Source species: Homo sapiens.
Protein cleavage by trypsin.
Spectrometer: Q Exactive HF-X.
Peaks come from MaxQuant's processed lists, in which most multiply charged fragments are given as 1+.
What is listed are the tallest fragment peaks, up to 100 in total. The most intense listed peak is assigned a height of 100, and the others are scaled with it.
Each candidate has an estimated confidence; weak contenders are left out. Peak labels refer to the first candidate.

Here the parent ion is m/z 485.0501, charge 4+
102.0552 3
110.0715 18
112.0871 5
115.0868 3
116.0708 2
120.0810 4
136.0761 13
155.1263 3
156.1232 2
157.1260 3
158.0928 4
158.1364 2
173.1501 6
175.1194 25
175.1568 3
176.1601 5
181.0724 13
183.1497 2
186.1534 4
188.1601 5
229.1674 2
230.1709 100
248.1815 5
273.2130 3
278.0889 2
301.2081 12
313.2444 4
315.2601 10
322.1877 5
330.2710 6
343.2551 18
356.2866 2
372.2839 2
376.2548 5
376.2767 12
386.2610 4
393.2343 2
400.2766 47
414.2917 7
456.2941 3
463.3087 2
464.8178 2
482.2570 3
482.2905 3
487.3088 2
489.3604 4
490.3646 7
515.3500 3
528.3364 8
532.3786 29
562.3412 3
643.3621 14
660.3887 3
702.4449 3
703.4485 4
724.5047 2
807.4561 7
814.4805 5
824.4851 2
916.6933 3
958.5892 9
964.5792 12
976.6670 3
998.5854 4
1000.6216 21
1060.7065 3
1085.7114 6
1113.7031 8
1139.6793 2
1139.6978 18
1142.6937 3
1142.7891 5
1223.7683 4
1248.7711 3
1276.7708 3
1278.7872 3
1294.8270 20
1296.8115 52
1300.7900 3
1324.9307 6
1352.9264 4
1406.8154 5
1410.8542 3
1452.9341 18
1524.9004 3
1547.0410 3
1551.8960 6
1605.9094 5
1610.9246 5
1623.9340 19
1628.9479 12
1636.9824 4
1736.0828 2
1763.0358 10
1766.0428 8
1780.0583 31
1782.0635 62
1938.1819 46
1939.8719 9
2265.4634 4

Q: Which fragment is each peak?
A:
102.06 imm. E
112.09 imm. R-NH3
136.08 imm. Y
158.09 y(1)-NH3
175.12 y(1)
230.17 cleaved tag
273.21 a(1)
301.21 b(1)
414.29 b(2)
515.35 y(2)-NH3
528.34 b(3)
532.38 y(2)
643.36 b(4)
807.46 y(4)-NH3
824.49 y(4)
1000.62 b(5)
1085.71 a(6)
1113.70 b(6)
1248.77 a(7)
1276.77 b(7)
1294.83 y(6)
1636.98 y(9)

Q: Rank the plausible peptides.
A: [TMT6plex]-ALNDK[TMT6plex]LYEK[TMT6plex]R
Estimated confidence: secure

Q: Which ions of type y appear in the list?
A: y1, y2, y4, y6 and y9.

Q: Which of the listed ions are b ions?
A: b1, b2, b3, b4, b5, b6 and b7.